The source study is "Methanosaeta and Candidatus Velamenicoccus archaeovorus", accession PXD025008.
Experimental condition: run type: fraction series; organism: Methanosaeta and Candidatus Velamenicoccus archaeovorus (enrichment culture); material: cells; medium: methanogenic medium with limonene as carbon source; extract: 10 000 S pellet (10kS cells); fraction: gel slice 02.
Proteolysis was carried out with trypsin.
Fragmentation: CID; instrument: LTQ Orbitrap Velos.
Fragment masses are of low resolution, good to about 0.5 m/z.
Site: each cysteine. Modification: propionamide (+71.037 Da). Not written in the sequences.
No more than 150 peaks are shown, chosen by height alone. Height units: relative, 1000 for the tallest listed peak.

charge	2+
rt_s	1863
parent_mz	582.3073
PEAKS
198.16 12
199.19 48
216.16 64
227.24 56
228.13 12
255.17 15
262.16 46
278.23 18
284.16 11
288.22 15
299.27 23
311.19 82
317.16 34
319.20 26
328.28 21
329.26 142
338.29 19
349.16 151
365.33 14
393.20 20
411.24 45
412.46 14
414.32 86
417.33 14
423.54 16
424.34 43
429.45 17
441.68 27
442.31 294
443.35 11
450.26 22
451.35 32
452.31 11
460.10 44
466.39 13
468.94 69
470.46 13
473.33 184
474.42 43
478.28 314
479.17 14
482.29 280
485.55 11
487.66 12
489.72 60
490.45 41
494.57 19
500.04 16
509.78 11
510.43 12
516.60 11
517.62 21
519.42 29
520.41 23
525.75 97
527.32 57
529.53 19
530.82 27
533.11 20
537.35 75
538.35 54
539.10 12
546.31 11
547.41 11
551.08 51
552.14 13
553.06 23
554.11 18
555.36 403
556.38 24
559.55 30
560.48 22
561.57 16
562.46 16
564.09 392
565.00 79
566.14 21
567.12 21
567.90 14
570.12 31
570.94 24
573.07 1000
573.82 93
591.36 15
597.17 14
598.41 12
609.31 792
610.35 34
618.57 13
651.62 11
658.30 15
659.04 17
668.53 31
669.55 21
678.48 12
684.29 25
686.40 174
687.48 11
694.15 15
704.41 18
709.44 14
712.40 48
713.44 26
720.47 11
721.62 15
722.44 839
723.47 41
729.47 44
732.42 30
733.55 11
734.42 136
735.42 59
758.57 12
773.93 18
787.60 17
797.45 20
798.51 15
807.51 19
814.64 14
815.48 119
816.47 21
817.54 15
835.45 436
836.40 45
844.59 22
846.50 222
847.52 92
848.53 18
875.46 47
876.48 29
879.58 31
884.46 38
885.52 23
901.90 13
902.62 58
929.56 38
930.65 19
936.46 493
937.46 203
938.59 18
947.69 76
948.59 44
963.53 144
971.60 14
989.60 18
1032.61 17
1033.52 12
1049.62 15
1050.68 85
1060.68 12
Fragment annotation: 262.16 y2; 349.16 y3; 478.28 y4; 609.31 y5; 722.44 y6; 835.45 y7; 963.53 y8; 482.29 y8^2; 1050.68 y9; 525.75 y9^2; 329.26 b3; 442.31 b4; 555.36 b5; 686.40 b6; 815.48 b7; 902.62 b8; 473.33 y8-18^2; 311.19 b3-18; 424.34 b4-18; 537.35 b5-18; 884.46 b8-18; 414.32 a4; 573.07 parent-18^2; 443.35 b4 isotope; 479.17 y4 isotope; 556.38 b5 isotope; 610.35 y5 isotope; 687.48 b6 isotope; 723.47 y6 isotope; 816.47 b7 isotope; 836.40 y7 isotope
ID: ISQIIMESSR
Assignment confidence: very high, 99%
Mods: none | Molecular formula: C48H86N14O17S | Monoisotopic mass: 1162.6016 Da | Precursor mass error: -1.3 ppm | Intensity explained: 58% | Cleavages seen: 8 of 9 | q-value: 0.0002 | Observed mass: 1162.600 Da